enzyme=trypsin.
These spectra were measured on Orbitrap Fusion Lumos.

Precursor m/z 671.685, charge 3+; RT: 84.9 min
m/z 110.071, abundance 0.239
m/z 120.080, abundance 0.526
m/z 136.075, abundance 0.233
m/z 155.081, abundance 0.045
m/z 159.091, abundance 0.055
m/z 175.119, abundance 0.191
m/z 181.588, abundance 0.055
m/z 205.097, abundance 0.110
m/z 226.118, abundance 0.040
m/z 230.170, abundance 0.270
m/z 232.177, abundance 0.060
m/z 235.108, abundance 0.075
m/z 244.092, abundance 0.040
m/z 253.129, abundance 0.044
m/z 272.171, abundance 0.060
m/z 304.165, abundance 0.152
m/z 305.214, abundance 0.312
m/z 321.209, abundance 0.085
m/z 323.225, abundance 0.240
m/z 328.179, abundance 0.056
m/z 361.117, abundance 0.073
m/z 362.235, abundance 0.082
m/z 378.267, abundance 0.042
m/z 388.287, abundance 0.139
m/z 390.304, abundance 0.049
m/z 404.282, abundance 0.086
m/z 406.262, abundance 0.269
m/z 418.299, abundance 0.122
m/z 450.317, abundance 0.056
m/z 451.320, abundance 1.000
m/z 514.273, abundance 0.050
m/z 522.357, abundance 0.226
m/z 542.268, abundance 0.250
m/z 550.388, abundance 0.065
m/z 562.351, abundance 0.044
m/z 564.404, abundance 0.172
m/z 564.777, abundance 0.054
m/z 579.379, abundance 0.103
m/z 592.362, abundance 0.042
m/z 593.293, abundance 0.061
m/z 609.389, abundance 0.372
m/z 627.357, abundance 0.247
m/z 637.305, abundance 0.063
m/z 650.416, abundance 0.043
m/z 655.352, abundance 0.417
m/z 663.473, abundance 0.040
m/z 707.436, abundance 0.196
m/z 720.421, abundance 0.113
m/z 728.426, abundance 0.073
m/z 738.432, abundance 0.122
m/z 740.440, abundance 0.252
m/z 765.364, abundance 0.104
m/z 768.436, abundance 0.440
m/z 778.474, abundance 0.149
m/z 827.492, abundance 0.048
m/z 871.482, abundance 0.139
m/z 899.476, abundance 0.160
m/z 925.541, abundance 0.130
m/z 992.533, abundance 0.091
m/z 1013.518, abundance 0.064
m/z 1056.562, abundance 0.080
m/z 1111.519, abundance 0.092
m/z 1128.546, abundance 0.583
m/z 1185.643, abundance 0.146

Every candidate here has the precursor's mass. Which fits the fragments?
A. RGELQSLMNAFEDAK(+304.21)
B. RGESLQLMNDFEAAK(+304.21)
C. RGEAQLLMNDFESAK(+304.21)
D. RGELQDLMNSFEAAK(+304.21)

The answer is RGEAQLLMNDFESAK(+304.21), option C.

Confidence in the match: 0.99
Identified fragments:
F immonium: 120.08
cleaved tag: 305.21
b6++: 328.18
int. MND: 361.12
y1: 451.32
a5: 514.27
y2: 522.36
b5: 542.27
b10++: 564.78
y3-NH3: 592.36
y3: 609.39
a6: 627.36
b6: 655.35
y4-H2O: 720.42
y4: 738.43
a7: 740.44
b7: 768.44
a8: 871.48
b8: 899.48
b9: 1013.52
b10-NH3: 1111.52
b10: 1128.55